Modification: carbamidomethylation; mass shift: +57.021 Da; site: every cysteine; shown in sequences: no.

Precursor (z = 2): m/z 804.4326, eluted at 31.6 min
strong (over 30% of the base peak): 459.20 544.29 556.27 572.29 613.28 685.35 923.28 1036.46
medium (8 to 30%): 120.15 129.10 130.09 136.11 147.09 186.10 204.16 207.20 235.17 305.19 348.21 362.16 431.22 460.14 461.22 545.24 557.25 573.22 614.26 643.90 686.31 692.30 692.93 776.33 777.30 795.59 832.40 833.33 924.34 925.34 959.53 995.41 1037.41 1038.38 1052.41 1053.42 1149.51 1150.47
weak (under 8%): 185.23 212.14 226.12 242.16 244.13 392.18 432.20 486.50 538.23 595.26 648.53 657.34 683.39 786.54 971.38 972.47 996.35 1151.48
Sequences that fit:
- [-17.0265]-QLPHLLFYGPPGTGK (prob. 0.99)
Chemical formula: C78H114N18O19
Share of listed intensity explained: 76%
Bonds covered: 10 of 14
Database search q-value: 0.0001
Neutral mass: 1606.851 Da
Peak assignments:
ion	m/z
imm(F)	120.15
y1-H2O	129.10
imm(Y)	136.11
y1	147.09
y2-H2O	186.10
y2	204.16
b2-H2O	207.20
y3 or b3-NH3	305.19
y4	362.16
a4	431.22
y5 or b4	459.20
y6-H2O	538.23
a5	544.29
y6	556.27
y6 isotope	557.25
b5	572.29
b5 isotope	573.22
y7-H2O	595.26
y7	613.28
y7 isotope	614.26
y12(2+)	643.90
a6	657.34
y13-H2O(2+)	683.39
b6	685.35
b6 isotope	686.31
y13(2+)	692.30
y8	776.33
y8 isotope	777.30
precursor-H2O(2+)	795.59
b7	832.40
y9	923.28
y9 isotope	924.34
b8	995.41
b8 isotope	996.35
y10	1036.46
y10 isotope	1037.41
b9	1052.41
b10 or y11	1149.51

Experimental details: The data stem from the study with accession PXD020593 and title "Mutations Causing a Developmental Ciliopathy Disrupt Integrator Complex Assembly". The study covers Drosophila melanogaster and Homo sapiens. Sample conditions: strain: S2. Digestion enzyme: trypsin. Which instrument? Orbitrap Fusion. Expect fragment mass errors of up to 0.5 m/z.